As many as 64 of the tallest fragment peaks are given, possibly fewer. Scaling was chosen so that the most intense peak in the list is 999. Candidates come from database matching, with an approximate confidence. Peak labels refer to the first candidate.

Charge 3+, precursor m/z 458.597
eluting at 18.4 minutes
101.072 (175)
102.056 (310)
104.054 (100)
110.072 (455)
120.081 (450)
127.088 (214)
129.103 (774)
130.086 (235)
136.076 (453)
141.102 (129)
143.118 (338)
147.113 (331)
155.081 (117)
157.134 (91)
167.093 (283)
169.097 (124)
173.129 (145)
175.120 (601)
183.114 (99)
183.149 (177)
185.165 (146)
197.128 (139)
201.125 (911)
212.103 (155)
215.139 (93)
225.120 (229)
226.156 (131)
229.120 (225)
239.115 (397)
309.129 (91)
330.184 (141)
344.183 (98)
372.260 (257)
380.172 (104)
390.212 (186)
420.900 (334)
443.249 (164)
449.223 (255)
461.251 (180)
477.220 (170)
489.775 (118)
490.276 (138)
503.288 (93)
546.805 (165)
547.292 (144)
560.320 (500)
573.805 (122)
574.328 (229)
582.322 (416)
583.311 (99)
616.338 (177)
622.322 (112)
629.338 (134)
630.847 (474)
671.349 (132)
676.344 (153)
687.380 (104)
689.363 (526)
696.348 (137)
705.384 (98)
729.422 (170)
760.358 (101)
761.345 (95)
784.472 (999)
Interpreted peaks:
y1	175.120
y4	461.251
y5	574.328
y7	784.472
y8 2+	489.775
y9 2+	546.805
y10 2+	582.322
y11 2+	630.847
y11 3+	420.900
b6 2+	344.183
y10-NH3 2+	573.805
y11-NH3 2+	622.322
a2	183.149
ANH(+57.02) internal	380.172
PANH(+57.02) internal	477.220
immonium Q	101.072
immonium H	110.072
y8 2+ isotope	490.276
Putative peptide: LPANH(+57.02)PLLTGQR - probable
Mods: carbamidomethylation on H5; Theoretical neutral mass: 1372.7575 Da; Share of listed intensity explained: 33%; Backbone bonds with an ion: 9 of 11; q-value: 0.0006; Protein: V-type proton ATPase catalytic subunit A (ATP6V1A, P38606)

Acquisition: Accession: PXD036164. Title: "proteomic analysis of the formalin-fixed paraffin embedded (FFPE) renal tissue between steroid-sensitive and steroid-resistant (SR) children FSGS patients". Species sampled: Homo sapiens. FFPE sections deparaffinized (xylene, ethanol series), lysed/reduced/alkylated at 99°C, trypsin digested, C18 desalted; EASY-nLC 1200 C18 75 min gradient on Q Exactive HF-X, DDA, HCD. Recorded for this sample: material: kidney biopsy, formalin-fixed paraffin-embedded; clinical group: focal segmental glomerulosclerosis (children). The peptides result from digestion with trypsin. The peptide ions were fragmented by HCD.